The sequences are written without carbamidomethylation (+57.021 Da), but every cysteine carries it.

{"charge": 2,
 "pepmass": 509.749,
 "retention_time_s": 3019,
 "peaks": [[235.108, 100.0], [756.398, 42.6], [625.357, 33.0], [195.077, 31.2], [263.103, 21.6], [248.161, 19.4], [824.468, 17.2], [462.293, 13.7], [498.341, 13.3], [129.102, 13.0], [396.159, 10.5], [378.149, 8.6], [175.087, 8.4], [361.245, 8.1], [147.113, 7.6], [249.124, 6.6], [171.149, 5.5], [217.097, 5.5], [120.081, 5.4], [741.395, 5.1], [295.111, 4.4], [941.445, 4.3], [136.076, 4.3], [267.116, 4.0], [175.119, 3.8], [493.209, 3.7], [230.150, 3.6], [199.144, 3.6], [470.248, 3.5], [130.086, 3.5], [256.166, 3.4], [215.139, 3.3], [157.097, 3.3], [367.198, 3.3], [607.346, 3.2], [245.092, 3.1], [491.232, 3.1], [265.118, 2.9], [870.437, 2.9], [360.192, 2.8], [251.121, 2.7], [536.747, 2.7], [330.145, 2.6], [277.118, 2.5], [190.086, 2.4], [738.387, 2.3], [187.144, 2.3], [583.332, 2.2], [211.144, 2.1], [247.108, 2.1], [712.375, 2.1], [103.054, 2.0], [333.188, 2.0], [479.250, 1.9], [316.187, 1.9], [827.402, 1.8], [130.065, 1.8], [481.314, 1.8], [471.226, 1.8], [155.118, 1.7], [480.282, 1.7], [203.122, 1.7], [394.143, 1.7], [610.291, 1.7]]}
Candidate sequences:
#1 DFMYTITK - 0.99
Chemical formula: C47H71N9O14S
Backbone bonds with an ion: 6 of 7
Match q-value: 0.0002
Source protein: Fumarate reductase cytochrome b subunit (frdC, A0AA86AJF0)
Location: 54-61
Organism: Sulfurospirillum multivorans
Precursor neutral mass: 1017.483 Da
What each peak is:
* 147.113 = y_1 +K
* 248.161 = y_2 +T
* 361.245 = y_3 +I
* 462.293 = y_4 +T
* 625.357 = y_5 +Y
* 756.398 = y_6 +M
* 263.103 = b_2 +DF
* 394.143 = b_3 +M
* 129.102 = y_1-H2O
* 130.086 = y_1-NH3
* 230.150 = y_2-H2O
* 607.346 = y_5-H2O
* 738.387 = y_6-H2O
* 245.092 = b_2-H2O
* 235.108 = a_2
* 187.144 = int TI-CO
* 215.139 = int TI
* 247.108 = int YT-H2O
* 265.118 = int YT
* 267.116 = int MY-CO
* 295.111 = int MY
* 316.187 = int TIT
* 378.149 = int MYT-H2O
* 396.159 = int MYT
* 479.250 = int YTIT
* 120.081 = Imm-F
* 136.076 = Imm-Y

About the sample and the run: Species listed for the study: Sulfurospirillum multivorans and Sulfurospirillum cavolei NBRC 109482. Sample details: material: cells; extract: crude extract, short SDS gel cleanup. The sample was digested using trypsin. MS instrument: Orbitrap Fusion | fragmentation: HCD.